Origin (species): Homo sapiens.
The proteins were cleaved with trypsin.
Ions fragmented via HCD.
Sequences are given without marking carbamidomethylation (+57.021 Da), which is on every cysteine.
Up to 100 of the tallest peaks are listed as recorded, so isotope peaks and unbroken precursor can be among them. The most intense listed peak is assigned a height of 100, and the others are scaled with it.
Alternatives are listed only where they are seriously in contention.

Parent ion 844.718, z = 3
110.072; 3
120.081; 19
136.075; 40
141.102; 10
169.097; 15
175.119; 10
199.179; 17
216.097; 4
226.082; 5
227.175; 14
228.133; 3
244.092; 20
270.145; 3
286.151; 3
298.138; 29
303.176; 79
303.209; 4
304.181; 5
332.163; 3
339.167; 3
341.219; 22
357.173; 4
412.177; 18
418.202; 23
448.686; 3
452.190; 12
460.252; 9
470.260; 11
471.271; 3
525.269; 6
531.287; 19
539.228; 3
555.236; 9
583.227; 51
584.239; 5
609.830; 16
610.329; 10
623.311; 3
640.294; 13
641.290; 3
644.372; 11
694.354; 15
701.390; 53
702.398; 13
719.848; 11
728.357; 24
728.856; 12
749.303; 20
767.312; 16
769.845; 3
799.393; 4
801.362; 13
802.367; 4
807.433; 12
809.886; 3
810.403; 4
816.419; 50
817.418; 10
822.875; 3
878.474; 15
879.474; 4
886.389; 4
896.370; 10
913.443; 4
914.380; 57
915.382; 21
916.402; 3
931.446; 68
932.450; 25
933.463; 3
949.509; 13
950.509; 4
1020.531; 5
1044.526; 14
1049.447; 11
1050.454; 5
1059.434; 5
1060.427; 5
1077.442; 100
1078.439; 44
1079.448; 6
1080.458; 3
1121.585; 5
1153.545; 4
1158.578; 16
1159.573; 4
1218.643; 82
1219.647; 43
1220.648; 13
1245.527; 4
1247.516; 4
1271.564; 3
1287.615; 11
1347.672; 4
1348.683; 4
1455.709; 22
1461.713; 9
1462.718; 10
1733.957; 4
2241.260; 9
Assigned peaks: 175.119 (y1), 303.176 (y2), 418.202 (y3), 531.287 (y4), 644.372 (y5), 701.390 (y6), 816.419 (y7), 931.446 (y8), 1044.526 (y9), 1158.578 (y10), 1287.615 (y11), 1455.709 (y13), 728.357 (y13^2), 809.886 (y14^2), 452.190 (b4), 583.227 (b5), 767.312 (b7), 914.380 (b8), 1077.442 (b9), 539.228 (b9^2), 1245.527 (b11), 801.362 (b14^2), 286.151 (y2-17), 799.393 (y7-17), 913.443 (y8-18), 719.848 (y13-17^2), 749.303 (b7-18), 896.370 (b8-18), 448.686 (b8-18^2), 1059.434 (b9-18), 1060.427 (b9-17), 555.236 (a5), 886.389 (a8), 1049.447 (a9), 141.102 (int PA-28), 169.097 (int PA), 199.179 (int LI-28), 216.097 (int EN-28), 226.082 (int EN-18), 227.175 (int LI), 228.133 (int NL), 244.092 (int EN), 298.138 (int PAE), 339.167 (int ENL-18), 357.173 (int ENL), 470.260 (int LIDQ), 525.269 (int PAENL), 640.294 (int PAENLD), 110.072 (imm(H)), 120.081 (imm(F)), 136.075 (imm(Y)), 304.181 (y2 13C), 702.398 (y6 13C), 728.856 (y13^2 13C), 817.418 (y7 13C), 915.382 (b8 13C), 932.450 (y8 13C), 1050.454 (a9 13C), 1078.439 (b9 13C), 1079.448 (b9 13C2), 1080.458 (b9 13C3), 1159.573 (y10 13C)
Possible identities:
1) HGEQMPSFYPAENLDN(+0.98)GLIDQR (0.99)
Modified residues: deamidation on N16; Matched intensity: 75%; Protein match: Sterile alpha motif domain-containing protein 3 (SAMD3, Q8N6K7); Position in protein: 102-123; Measured neutral mass: 2531.132 Da